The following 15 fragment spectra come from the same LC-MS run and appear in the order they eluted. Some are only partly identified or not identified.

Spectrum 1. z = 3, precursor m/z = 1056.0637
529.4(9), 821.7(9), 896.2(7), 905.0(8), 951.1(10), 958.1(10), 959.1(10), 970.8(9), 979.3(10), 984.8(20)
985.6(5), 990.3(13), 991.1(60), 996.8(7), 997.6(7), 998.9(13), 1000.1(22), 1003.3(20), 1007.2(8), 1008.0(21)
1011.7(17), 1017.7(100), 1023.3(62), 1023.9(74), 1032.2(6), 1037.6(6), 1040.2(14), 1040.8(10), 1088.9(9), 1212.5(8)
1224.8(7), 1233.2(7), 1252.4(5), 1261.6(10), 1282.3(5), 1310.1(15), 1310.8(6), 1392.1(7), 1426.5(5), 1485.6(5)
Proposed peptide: TGGPAYGPSSDPST(ph)AS(ph)ETESEKREES(ph)NR - 10%; TGGPAYGPSSDPST(ph)AS(ph)ETES(ph)EKREESNR - 10%; TGGPAYGPSSDPS(ph)TAS(ph)ETESEKREES(ph)NR - 10%; TGGPAYGPSSDPS(ph)TAS(ph)ETES(ph)EKREESNR - 10%
Fragment matches under the best match: 996.8 (y15++), 1040.8 (y16++), 1088.9 (y17++), 1282.3 (y21++), 1310.8 (y22++), 1392.1 (y23++), 984.8 (y25+++), 1003.3 (y26+++), 990.3 (b11), 1426.5 (b15), 1233.2 (y21-H3PO4++), 1261.6 (y22-H3PO4++), 529.4 (b6-H2O), 1011.7 (b20-H2O++ or b20-NH3++), 1023.9 (precursor-H3PO4+++)

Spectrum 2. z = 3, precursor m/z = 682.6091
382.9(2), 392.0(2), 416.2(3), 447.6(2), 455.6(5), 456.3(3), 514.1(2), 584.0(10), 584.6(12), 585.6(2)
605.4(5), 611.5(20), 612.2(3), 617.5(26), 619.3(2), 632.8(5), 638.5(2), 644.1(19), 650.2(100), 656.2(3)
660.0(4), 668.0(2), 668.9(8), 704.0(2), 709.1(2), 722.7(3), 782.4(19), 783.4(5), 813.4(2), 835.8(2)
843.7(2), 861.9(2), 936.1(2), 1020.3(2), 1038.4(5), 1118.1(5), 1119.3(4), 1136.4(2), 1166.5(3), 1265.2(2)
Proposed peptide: HAS(ph)S(ph)S(ph)PESLKPTPAPGSR - 95%
Theoretical neutral mass: 2044.8058 Da | Precursor error: -0.1 ppm | Protein's organism: Mus musculus | Order taken from the database: H1-S5, P6-L9, P11-T12, P13-A14, P15-R18
Fragment matches: 416.2 (y4), 584.6 (y6), 782.4 (y8), 668.9 (y13++), 1136.4 (b9), 611.5 (y12-H2O++), 660.0 (y13-H2O++), 709.1 (b6-H3PO4), 1038.4 (b9-H3PO4), 1166.5 (b10-H3PO4), 584.0 (b10-H3PO4++), 650.2 (precursor-H3PO4+++), 585.6 (y6 M+1), 783.4 (y8 M+1)

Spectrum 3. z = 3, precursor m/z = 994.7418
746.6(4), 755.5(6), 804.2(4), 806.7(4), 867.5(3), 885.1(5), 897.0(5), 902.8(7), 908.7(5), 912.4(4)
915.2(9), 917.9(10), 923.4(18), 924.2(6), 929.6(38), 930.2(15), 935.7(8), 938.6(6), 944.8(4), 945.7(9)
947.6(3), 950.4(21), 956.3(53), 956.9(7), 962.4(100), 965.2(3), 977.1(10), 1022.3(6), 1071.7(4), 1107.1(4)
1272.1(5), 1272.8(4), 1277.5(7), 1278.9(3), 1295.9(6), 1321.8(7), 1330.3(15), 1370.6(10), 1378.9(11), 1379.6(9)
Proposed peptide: no reliable match

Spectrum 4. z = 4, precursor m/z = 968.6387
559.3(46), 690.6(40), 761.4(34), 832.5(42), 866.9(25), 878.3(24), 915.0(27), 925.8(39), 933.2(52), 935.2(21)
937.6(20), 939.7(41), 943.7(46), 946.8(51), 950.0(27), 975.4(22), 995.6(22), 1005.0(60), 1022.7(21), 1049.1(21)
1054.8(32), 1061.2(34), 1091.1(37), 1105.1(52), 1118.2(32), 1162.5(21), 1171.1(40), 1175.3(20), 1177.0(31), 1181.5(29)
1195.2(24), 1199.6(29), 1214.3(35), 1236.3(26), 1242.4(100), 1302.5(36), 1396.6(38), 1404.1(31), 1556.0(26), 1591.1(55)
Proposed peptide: MVIEEVENS(ph)GDEGGKGSADEREDGGS(ph)DEAAMGNIQK isolated at M+1 - 40%; MVIEEVENS(ph)GDEGGKGS(ph)ADEREDGGSDEAAMGNIQK isolated at M+1 - 25%; MVIEEVENSGDEGGKGS(ph)ADEREDGGS(ph)DEAAMGNIQK isolated at M+1 - 15%; MVIEEVEN(deam)S(ph)GDEGGKGS(ph)ADEREDGGSDEAAMGNIQK - 5%
Protein's organism: Mus musculus
Fragment matches under the best match: 559.3 (y5), 690.6 (y6), 761.4 (y7), 832.5 (y8), 1214.3 (y34+++), 1556.0 (b29++), 1591.1 (b30++), 1061.2 (b30+++), 1105.1 (b31+++), 1199.6 (b34+++), 1242.4 (b35+++), 915.0 (y27-H2O+++), 1005.0 (b29-H3PO4+++), 935.2 (b18++ or y17-H2O++)

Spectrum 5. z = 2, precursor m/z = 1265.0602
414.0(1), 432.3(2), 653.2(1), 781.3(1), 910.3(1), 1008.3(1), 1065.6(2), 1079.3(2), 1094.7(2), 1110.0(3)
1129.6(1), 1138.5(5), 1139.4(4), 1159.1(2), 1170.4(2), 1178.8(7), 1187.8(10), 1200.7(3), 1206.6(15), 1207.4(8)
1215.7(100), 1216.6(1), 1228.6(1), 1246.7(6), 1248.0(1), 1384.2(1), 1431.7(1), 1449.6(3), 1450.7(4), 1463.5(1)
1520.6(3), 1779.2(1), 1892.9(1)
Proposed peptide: GPGERSS(ph)QEAPSAEAGFATADLSGR isolated at M+1 - 50%; GPGERS(ph)SQEAPSAEAGFATADLSGR isolated at M+1 - 40%
Protein's organism: Mus musculus
Fragment matches under the best match: 432.3 (y4), 1065.6 (y11), 1449.6 (y15), 1520.6 (y16), 1187.8 (y23++), 1008.3 (b9), 1463.5 (b14), 1110.0 (y22-H3PO4++), 1138.5 (y23-H3PO4++), 653.2 (b7-H3PO4), 781.3 (b8-H3PO4), 910.3 (b9-H3PO4), 1215.7 (precursor-H3PO4++)

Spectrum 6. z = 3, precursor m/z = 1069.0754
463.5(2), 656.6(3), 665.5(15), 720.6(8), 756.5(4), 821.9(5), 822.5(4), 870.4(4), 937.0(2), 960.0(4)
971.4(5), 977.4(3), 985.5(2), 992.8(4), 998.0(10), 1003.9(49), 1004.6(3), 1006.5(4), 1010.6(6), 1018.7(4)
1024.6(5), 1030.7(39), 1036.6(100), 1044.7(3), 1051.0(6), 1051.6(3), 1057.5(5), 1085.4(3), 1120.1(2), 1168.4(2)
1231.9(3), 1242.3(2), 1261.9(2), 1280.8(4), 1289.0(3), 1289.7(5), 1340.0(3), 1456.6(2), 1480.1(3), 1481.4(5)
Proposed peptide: ASATSLS(ph)GS(ph)DS(ph)ETEGKQPC(cam)SDDFKDAFK - 10%; AS(ph)ATS(ph)LSGS(ph)DSETEGKQPC(cam)SDDFKDAFK - 5%; AS(ph)ATS(ph)LS(ph)GSDSETEGKQPC(cam)SDDFKDAFK - 5%; AS(ph)ATSLS(ph)GS(ph)DSETEGKQPC(cam)SDDFKDAFK - 5%
Fragment matches under the best match: 870.4 (y7), 985.5 (y8), 665.5 (y11++), 821.9 (y14++), 937.0 (y16++), 1168.4 (b21++), 1456.6 (b26++), 720.6 (y12-H2O++), 1289.0 (y22-H3PO4++), 1018.7 (b19-H3PO4++), 1481.4 (b27-H3PO4++), 1036.6 (precursor-H3PO4+++)

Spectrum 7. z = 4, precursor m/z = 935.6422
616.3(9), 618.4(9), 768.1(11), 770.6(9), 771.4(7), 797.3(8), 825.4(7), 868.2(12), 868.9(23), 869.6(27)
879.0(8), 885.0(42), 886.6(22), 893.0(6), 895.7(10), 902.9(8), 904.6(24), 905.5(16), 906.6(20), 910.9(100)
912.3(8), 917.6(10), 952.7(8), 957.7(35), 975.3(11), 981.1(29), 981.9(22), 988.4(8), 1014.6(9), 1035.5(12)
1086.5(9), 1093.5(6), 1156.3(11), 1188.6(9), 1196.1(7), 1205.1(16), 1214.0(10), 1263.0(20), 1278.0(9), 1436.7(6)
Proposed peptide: SVS(ph)KESVASMGADS(ph)GDDFASDGSSSREDLSSQLLR isolated at M+2 - 25%; S(ph)VSKESVASMGADS(ph)GDDFASDGSSSREDLSSQLLR isolated at M+2 - 25%; SVSKES(ph)VASMGADS(ph)GDDFASDGSSSREDLSSQLLR isolated at M+2 - 20%; SVSKESVAS(ph)MGADS(ph)GDDFASDGSSSREDLSSQLLR isolated at M+2 - 20%
Protein's organism: Mus musculus
Fragment matches under the best match: 616.3 (y5), 825.4 (y15++), 868.9 (y16++), 904.6 (y17++), 1035.5 (y19++), 1205.1 (y22++), 1263.0 (y23++), 885.0 (y25+++), 957.7 (y27+++), 981.1 (y28+++), 797.3 (b7), 868.2 (b8), 1188.6 (b34+++), 988.4 (b10-H3PO4), 768.1 (y14++ or b15-H2O++), 910.9 (precursor-H3PO4++++)

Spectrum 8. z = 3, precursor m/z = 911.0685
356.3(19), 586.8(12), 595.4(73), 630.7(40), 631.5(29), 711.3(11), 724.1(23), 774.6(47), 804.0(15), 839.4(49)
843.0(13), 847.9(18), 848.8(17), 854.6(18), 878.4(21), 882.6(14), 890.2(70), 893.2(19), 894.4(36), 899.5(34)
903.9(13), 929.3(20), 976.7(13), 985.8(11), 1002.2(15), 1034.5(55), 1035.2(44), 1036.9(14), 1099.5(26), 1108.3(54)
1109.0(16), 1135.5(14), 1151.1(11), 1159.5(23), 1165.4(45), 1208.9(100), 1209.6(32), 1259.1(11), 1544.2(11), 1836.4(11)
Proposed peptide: TDVSNFDEEFTGEAPTLS(ph)PPRDAR - 90%; TDVSNFDEEFTGEAPT(ph)LSPPRDAR - 10%
Theoretical neutral mass: 2730.1810 Da | Precursor error: +1.0 ppm | Protein's organism: Mus musculus | Order taken from the database: T1-V3, N5-F6, G12-E13, P15-L17, P19-R24
Fragment matches under the best match: 711.3 (y6), 356.3 (y6++), 878.4 (y7), 595.4 (y10++), 630.7 (y11++), 724.1 (y13++), 774.6 (y14++), 847.9 (y15++), 976.7 (y17++), 1034.5 (y18++), 1165.4 (y20++), 1208.9 (y21++), 985.8 (y18-H3PO4++), 1159.5 (y21-H3PO4++), 890.2 (b8-H2O), 1002.2 (b18-H2O++), 903.9 (y16-NH3++ or y16-H2O++), 1108.3 (y19++ or b20++)

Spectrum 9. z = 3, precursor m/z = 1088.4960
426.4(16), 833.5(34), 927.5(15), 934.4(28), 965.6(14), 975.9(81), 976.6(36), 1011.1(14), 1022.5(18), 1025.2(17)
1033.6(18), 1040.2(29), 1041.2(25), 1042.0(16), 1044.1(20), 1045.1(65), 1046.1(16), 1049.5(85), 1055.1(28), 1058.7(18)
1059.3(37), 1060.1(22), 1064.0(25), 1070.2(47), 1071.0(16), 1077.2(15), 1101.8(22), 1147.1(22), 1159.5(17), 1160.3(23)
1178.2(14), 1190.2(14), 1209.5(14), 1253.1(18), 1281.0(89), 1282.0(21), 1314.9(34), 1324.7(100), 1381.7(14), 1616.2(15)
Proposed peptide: GSDELLSGSVLSS(ph)PNSNMSGMVVTANGNDSKK isolated at M+1 - 70%; GSDELLSGSVLS(ph)SPNSNMSGMVVTANGNDSKK isolated at M+1 - 5%
Fragment matches under the best match: 833.5 (y8), 934.4 (y9), 1033.6 (y10), 975.9 (y19++), 1059.3 (y20++), 1159.5 (y22++), 1209.5 (y23++), 1281.0 (y25++), 1324.7 (y26++), 1058.7 (b11), 927.5 (y18++ or b10-H2O)

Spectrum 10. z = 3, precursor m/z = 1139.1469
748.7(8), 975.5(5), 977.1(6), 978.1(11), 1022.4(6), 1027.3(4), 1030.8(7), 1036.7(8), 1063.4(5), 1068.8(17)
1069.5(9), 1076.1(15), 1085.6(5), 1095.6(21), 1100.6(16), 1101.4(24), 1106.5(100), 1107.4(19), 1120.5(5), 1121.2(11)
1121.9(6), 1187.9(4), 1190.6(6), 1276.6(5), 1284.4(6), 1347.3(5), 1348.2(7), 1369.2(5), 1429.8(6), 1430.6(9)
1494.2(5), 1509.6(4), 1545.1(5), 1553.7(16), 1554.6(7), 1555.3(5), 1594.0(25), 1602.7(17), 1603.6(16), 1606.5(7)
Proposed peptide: LPPTFFC(cam)GVC(cam)S(ph)DTDEDNGNGEDFQSELRK isolated at M+1 - 45%; LPPTFFC(cam)GVC(cam)SDTDEDNGNGEDFQS(ph)ELRK isolated at M+1 - 20%; LPPTFFC(cam)GVC(cam)SDT(ph)DEDNGNGEDFQSELRK isolated at M+1 - 10%; LPPTFFC(cam)GVC(cam)S(ph)DTDEDNGN(deam)GEDFQSELRK - 5%
Protein's organism: Mus musculus
Fragment matches under the best match: 1022.4 (y8), 1276.6 (y22++), 1602.7 (y27++), 1101.4 (y28+++), 1190.6 (y10-H2O), 1069.5 (y19-H3PO4++), 1545.1 (y26-H2O++), 1553.7 (y27-H3PO4++), 1187.9 (b21-H2O++), 1068.8 (y27+++ or y28-H3PO4+++), 1594.0 (y27-H2O++ or y27-NH3++), 1106.5 (precursor-H3PO4+++)

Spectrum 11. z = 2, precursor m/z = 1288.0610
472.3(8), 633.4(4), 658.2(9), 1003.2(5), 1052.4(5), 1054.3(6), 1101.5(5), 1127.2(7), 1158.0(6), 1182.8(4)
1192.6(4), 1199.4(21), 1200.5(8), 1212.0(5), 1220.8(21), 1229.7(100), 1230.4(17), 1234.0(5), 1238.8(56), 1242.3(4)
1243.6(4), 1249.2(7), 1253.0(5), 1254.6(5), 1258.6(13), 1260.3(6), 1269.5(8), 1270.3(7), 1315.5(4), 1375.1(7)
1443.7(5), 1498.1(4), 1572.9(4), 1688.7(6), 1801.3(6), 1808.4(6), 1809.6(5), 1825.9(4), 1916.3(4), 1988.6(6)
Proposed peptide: TSALLFSS(ph)DEEDQWNIADSHTK isolated at M+1 - 50%; TSALLFS(ph)SDEEDQWNIADSHTK isolated at M+1 - 40%
Protein's organism: Mus musculus
Fragment matches under the best match: 472.3 (y4), 658.2 (y6), 1199.4 (y10), 1443.7 (y12), 1101.5 (y18++), 1158.0 (y19++), 633.4 (b6), 1260.3 (b11), 1054.3 (y9-NH3), 1052.4 (y18-H3PO4++), 1242.3 (b11-H2O), 1238.8 (precursor-H3PO4++), 1200.5 (y10 M+1)

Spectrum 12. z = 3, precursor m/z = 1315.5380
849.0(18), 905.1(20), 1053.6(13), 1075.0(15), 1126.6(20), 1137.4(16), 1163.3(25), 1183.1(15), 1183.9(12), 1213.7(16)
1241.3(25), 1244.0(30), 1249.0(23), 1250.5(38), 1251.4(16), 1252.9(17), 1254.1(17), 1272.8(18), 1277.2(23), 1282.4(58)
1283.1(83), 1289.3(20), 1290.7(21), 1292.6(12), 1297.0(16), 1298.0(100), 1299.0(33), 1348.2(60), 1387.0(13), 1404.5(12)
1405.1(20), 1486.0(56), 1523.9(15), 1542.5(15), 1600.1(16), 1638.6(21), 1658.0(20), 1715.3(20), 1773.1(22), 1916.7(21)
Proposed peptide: AEAEDDDDLYIVDNN(deam)GEEQLFDC(cam)S(ph)GQDFENKLR - 65%; AEAEDDDDLYIVDNNGEEQLFDC(cam)S(ph)GQDFEN(deam)KLR - 10%; AEAEDDDDLYIVDN(deam)NGEEQLFDC(cam)S(ph)GQDFENKLR - 5%
Protein's organism: Mus musculus
Fragment matches under the best match: 905.1 (y14++), 1126.6 (y18++), 1241.3 (y20++), 1298.0 (y21++), 1348.2 (y22++), 1405.1 (y23++), 1486.0 (y24++), 1542.5 (y25++), 1600.1 (y26++), 1658.0 (y27++), 1715.3 (y28++), 1773.1 (y29++), 1249.0 (y31+++), 1137.4 (b10), 1250.5 (b11), 1283.1 (precursor-H3PO4+++), 1251.4 (b11 M+1)

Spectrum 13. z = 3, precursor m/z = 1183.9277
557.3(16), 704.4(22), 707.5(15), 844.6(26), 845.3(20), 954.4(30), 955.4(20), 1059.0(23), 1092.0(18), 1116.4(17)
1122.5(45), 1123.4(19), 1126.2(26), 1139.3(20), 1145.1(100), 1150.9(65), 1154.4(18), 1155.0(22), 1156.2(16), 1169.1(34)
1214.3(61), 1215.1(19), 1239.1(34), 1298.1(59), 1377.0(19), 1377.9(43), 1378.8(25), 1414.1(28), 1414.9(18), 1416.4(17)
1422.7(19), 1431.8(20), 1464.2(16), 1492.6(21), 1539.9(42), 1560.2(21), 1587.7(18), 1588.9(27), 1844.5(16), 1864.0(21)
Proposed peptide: KILDPNSGEPAPVLSS(ph)PTPTDLSTFLSFPSPEK isolated at M+1 - 30%; KILDPNSGEPAPVLSSPTPTDLSTFLS(ph)FPSPEK isolated at M+1 - 25%; KILDPNSGEPAPVLSSPTPTDLS(ph)TFLSFPSPEK isolated at M+1 - 15%; KILDPNSGEPAPVLSSPTPTDLST(ph)FLSFPSPEK isolated at M+1 - 10%
Fragment matches under the best match: 557.3 (y5), 704.4 (y6), 1864.0 (y17), 1214.3 (y22++), 1298.1 (y24++), 954.4 (b9), 1122.5 (b11), 1431.8 (b14), 1539.9 (b30-H3PO4++), 1116.4 (y20++ or y21-H3PO4++), 1150.9 (precursor-H3PO4+++), 955.4 (b9 M+1), 1123.4 (b11 M+1)

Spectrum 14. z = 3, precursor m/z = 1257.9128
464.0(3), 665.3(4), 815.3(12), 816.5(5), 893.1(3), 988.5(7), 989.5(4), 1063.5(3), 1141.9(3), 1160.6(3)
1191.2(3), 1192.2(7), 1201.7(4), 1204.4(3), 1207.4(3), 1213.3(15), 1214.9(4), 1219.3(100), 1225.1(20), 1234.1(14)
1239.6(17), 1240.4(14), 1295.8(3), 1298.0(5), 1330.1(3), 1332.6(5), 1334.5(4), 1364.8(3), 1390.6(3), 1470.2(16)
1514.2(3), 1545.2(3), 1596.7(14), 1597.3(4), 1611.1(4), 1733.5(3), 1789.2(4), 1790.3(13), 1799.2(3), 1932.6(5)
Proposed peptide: QRLTPRPS(ph)PS(ph)PMIESTPMSIAGDATPLLDEMDR isolated at M+2 - 10%; QRLT(ph)PRPSPS(ph)PMIESTPMSIAGDATPLLDEMDR isolated at M+2 - 5%; QRLT(ph)PRPS(ph)PSPMIESTPMSIAGDATPLLDEMDR isolated at M+2 - 5%; QRLTPRPS(ph)PSPMIEST(ph)PMSIAGDATPLLDEMDR isolated at M+2 - 5%
Fragment matches under the best match: 665.3 (y5), 988.5 (y8), 1160.6 (y10), 1332.6 (y12), 1219.3 (b21++), 1611.1 (b29++), 1789.2 (b32-H2O++), 1790.3 (b32-NH3++), 1225.1 (precursor-H3PO4+++), 989.5 (y8 M+1)

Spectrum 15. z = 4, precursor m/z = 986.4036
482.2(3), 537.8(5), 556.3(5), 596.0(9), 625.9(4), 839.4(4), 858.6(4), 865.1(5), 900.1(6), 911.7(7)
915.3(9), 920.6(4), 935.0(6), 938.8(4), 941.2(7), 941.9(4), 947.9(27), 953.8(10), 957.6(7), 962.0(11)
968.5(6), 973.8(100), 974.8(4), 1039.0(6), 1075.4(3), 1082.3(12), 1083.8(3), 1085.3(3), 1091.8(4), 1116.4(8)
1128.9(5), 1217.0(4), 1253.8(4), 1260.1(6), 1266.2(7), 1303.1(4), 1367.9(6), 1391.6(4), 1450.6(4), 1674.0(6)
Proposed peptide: not identified

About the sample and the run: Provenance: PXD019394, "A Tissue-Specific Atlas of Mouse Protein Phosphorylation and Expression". Sample from Mus musculus. The proteins were cleaved with trypsin. MS instrument: LTQ Orbitrap | fragmentation: CID. Expect fragment mass errors of up to 0.5 m/z.